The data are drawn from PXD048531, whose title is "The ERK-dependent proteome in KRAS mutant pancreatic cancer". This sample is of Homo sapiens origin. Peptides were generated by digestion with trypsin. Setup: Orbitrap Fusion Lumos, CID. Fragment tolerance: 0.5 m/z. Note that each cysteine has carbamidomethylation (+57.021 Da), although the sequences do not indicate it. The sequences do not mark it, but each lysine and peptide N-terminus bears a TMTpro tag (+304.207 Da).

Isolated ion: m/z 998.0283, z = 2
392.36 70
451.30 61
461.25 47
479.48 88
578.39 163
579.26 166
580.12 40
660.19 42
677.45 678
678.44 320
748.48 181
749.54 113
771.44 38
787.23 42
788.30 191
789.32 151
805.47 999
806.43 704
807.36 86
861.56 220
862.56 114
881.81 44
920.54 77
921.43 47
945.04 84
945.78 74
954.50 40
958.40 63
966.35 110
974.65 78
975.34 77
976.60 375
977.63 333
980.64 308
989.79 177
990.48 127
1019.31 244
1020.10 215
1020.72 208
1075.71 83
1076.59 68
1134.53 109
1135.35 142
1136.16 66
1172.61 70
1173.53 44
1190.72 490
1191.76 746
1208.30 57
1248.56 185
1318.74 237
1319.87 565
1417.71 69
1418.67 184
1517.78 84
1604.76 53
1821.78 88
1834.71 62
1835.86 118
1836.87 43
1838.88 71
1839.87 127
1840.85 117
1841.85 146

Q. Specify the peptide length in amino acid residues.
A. 16 residues.

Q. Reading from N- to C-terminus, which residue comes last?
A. Arginine (R)

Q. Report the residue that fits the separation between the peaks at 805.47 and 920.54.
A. The separation is 115.07, consistent with aspartate (D) at residue mass 115.03.

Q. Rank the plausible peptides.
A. SSVVALDVDQPGANYR
Confidence in the match: 99%

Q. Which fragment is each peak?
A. 392.36: b1; 451.30: a2; 479.48: b2; 578.39: b3; 677.45: b4 or y6; 748.48: b5; 749.54: b5 13C; 788.30: y7-NH3; 805.47: y7; 861.56: b6; 862.56: b6 13C; 920.54: y8; 921.43: y8 13C; 976.60: b7; 1075.71: b8; 1076.59: b8 13C; 1134.53: y10; 1172.61: b9-H2O; 1173.53: b9-H2O 13C; 1190.72: b9; 1318.74: b10 or y12; 1417.71: y13

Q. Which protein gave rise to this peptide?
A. Zinc finger protein 217 (ZNF217, O75362), residues 922 to 937.

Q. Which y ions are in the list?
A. y7, y8, y10 and y13.

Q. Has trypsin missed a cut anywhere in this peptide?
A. It has none.